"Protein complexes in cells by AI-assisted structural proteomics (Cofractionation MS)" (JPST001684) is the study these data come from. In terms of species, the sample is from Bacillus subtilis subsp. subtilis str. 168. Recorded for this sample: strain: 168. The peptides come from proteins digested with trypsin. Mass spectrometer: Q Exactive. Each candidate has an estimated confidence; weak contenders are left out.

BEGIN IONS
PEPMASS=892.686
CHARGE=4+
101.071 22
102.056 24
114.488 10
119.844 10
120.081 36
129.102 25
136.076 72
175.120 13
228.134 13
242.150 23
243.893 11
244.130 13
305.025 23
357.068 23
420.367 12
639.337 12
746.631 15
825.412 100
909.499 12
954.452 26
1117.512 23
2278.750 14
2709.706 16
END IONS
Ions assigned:
y1: 175.120
y5: 639.337
y7: 825.412
y8: 954.452
y9: 1117.512
b2: 244.130
int VQ: 228.134
int QL: 242.150
Q immonium: 101.071
E immonium: 102.056
F immonium: 120.081
Y immonium: 136.076
Sequence: DKTIVQLFEEQAANTPDHTALQYEGESLTYR (weak, 60%)
Neutral mass: 3566.715 Da